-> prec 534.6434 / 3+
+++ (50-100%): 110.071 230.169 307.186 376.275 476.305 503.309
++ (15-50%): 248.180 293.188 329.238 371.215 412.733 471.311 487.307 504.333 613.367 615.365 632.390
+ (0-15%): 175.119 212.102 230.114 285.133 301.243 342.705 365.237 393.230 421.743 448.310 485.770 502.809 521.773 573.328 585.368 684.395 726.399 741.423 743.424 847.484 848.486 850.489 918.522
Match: [+229.1629]-VFHAGTQQQK[+229.1629] (0.99)
Modifications: a TMT 6/10/11-plex tag on the N-terminus and a TMT 6/10/11-plex tag on K10
Elemental formula: C66[13C]8H118N18[15N]2O19
Error: -0.5 ppm
Matched intensity: 73%
Neutral mass: 1600.908 Da
Residues the ladder does not order: none
Peak annotations: 110.07 -> imm. H; 212.10 -> int. TQ-H2O; 230.11 -> int. TQ; 230.17 -> tag ion; 285.13 -> int. FH; 301.24 -> a1; 307.19 -> b3++; 329.24 -> b1; 342.71 -> b4++; 371.22 -> b5++; 376.28 -> y1; 412.73 -> b6-H2O++; 421.74 -> b6++; 448.31 -> a2; 476.31 -> b2; 485.77 -> b7++; 487.31 -> y2-NH3; 504.33 -> y2; 585.37 -> a3; 613.37 -> b3; 615.37 -> y3-NH3; 632.39 -> y3; 684.40 -> b4; 741.42 -> b5; 743.42 -> y4-NH3; 918.52 -> y6

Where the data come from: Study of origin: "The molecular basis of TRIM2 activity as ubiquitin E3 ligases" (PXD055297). Species listed for the study: Homo sapiens and Mus musculus. Recorded for this sample: method: TMT isobaric labelling, high pH reversed-phase fractionation, nanoLC-MS/MS DDA; fraction: fraction 3. The enzyme used for digestion was trypsin. MS/MS fragmentation: HCD.